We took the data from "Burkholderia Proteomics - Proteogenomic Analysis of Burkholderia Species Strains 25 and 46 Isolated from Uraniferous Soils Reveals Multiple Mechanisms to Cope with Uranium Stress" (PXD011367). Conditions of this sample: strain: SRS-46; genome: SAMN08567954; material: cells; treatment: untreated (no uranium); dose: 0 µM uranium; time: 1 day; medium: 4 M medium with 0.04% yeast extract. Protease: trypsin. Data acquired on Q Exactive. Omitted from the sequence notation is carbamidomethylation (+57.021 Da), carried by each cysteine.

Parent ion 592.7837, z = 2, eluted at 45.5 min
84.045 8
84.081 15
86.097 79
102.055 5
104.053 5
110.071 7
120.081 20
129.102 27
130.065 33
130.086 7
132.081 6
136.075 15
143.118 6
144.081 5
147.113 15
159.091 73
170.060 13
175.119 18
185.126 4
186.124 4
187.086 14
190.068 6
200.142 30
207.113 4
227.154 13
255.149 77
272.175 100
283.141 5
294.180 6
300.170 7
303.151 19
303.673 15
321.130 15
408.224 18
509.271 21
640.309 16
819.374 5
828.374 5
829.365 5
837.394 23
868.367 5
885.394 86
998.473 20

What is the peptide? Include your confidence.
WLGGMMTNFK
Estimated confidence: 99%
Also possible: none

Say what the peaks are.
147.11 (y1+) | 294.18 (y2+) | 408.22 (y3+) | 509.27 (y4+) | 640.31 (y5+) | 828.37 (y7+) | 885.39 (y8+) | 998.47 (y9+) | 300.17 (b2+) | 129.10 (y1-H2O+) | 130.09 (y1-NH3+) | 868.37 (y8-NH3+) | 272.18 (a2+) | 84.08 (immonium K-NH3) | 86.10 (immonium L/I) | 104.05 (immonium M) | 120.08 (immonium F) | 159.09 (immonium W)

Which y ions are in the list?
y1, y2, y3, y4, y5, y7, y8 and y9.

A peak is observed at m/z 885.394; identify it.
The ion y8+ accounts for m/z 885.394: the last 8 residues (GGMMTNFK), charge 1+.

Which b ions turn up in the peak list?
b2.

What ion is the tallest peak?
m/z 272.175 corresponds to a2+, i.e. the first 2 residues (WL), charge 1+, minus CO.